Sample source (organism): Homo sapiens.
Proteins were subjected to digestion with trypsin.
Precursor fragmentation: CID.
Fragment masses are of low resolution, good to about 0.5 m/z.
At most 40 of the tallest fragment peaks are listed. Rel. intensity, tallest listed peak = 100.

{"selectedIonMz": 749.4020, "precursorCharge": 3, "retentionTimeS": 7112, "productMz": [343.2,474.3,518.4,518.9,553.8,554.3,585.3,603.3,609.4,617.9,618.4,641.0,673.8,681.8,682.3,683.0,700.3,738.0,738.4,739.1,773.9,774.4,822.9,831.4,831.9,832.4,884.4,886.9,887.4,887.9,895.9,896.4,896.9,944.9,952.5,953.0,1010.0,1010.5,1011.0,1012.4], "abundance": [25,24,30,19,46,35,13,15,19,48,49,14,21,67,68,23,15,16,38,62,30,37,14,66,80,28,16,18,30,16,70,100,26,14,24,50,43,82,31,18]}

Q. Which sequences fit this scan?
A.
- LNDLEDALQQAK(tmtpro)EDLAR: 99%

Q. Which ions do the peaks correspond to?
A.
ion	m/z
b3	343.2
y4	474.3
y6(2+)	518.4
y7(2+)	553.8
b5	585.3
y5	603.3
y8(2+)	617.9
y9(2+)	681.8
b6	700.3
y10(2+)	738.4
y11(2+)	774.4
y12(2+)	831.9
b8	884.4
b13(2+) or y13-H2O(2+)	886.9
y13(2+)	896.4
b14(2+)	944.9
y14(2+)	953.0
y15(2+)	1010.5
b9	1012.4

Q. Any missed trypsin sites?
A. Missed after K12; count 1.

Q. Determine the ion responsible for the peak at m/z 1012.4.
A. m/z 1012.4 = b9; the first 9 residues (LNDLEDALQ), charge 1+.